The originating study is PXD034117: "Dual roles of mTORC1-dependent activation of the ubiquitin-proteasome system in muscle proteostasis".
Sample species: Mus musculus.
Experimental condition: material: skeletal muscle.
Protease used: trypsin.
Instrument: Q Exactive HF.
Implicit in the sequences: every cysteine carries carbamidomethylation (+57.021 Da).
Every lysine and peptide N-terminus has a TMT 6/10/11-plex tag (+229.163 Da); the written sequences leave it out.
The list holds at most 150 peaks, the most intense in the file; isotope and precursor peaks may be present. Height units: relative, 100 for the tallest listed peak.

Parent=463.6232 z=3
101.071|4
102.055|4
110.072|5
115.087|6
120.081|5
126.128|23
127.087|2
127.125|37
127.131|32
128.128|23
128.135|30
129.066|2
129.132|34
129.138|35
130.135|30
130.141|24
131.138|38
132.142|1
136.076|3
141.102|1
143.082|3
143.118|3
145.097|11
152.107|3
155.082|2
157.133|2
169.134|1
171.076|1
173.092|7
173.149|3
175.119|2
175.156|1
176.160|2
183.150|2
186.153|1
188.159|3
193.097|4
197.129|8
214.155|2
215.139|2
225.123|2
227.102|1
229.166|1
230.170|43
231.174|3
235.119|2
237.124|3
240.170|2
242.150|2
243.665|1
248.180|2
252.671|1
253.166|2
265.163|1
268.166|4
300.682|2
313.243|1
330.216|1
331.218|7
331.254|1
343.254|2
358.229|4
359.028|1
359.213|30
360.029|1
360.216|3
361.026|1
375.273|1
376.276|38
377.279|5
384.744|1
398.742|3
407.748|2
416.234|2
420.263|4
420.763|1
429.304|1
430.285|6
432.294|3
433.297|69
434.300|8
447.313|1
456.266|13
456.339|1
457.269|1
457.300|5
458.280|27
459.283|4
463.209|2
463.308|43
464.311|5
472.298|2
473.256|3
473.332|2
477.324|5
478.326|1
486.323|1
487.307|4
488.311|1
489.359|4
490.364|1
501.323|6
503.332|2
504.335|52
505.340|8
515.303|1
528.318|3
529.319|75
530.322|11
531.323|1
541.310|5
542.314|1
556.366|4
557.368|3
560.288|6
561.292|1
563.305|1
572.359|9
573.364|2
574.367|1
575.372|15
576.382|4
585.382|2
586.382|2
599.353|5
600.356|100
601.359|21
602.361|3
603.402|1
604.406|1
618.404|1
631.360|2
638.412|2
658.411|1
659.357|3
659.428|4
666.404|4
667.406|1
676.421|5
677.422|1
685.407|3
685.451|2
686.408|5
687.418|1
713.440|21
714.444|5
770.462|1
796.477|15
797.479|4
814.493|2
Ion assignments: 376.276: y1 +K; 433.297: y2 +G; 504.335: y3 +A; 252.671: y3(2+); 575.372: y4 +A; 676.421: y5 +T; 359.213: b1 +E; 458.280: b2 +V; 529.319: b3 +A; 600.356: b4 +A; 713.440: b5 +L; 814.493: b6 +T; 486.323: y3-H2O; 487.307: y3-NH3; 658.411: y5-H2O; 796.477: b6-H2O; 331.218: a1; 430.285: a2; 501.323: a3; 572.359: a4; 101.071: internal-AG-CO; 115.087: internal-AA-CO; 129.066: internal-AG; 143.082: internal-AA; 145.097: internal-TA-CO; 155.082: internal-TA-H2O; 173.092: internal-TA; 197.129: internal-LT-H2O; 215.139: internal-LT; 242.150: internal-VAA; 102.055: imm. E; 230.170: cleaved tag; 126.128: reporter; 127.125: reporter; 127.131: reporter; 128.128: reporter; 128.135: reporter; 129.132: reporter; 129.138: reporter; 130.135: reporter; 130.141: reporter; 131.138: reporter; 132.142: reporter isotope; 231.174: cleaved tag isotope; 360.216: b1 isotope; 377.279: y1 isotope; 434.300: y2 isotope; 459.283: b2 isotope; 488.311: y3-NH3 isotope; 505.340: y3 isotope; 530.322: b3 isotope; 531.323: b3 2nd isotope; 573.364: a4 isotope; 574.367: a4 2nd isotope; 601.359: b4 isotope; 602.361: b4 2nd isotope; 677.422: y5 isotope; 714.444: b5 isotope; 797.479: b6-H2O isotope
Possible peptides: {"EVAALTAAGK": "99%"}
Mods: only the fixed ones
Error: +2.7 ppm
Intensity explained: 78%
Bonds covered: 9 of 9
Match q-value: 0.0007
Protein: ATP synthase F(1) complex subunit gamma, mitochondrial (Atp5f1c, Q91VR2)
Position in protein: 117-126
Protein's organism: Mus musculus
Observed mass: 1387.848 Da
Stretches of unproven order: none